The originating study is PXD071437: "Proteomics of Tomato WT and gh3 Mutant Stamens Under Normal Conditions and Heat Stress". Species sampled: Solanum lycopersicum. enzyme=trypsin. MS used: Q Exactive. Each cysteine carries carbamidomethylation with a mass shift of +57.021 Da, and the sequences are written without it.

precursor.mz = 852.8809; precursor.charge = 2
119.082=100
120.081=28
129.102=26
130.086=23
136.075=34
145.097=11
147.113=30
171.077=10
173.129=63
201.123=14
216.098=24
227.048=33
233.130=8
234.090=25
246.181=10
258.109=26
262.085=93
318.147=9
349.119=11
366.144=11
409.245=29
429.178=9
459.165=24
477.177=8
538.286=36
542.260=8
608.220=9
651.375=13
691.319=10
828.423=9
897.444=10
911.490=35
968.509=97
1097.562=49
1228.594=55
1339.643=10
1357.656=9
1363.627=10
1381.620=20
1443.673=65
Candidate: TCSQMEGPYIEYVK (0.99)
Molecular formula: C74H113N17O25S2; Theoretical neutral mass: 1703.7535 Da; Error: -3.7 ppm; Intensity explained: 65%; Protein match: Glycosyltransferase (LOC101244316, A0A3Q7I495); Organism: Solanum lycopersicum; Observed mass: 1703.747 Da; Order not shown by the fragments: T1-C2, P8-Y9
Fragment annotation:
ion	m/z
y1-H2O	129.102
y1-NH3	130.086
Imm-Y	136.075
y1	147.113
internal SQ	216.098
a2	234.090
y2	246.181
b2	262.085
internal GPY	318.147
b3	349.119
y3	409.245
b4-H2O	459.165
b4	477.177
y4	538.286
b5	608.220
y5	651.375
y7	911.490
y8	968.509
y9	1097.562
y10	1228.594
y11-NH3	1339.643
y12	1443.673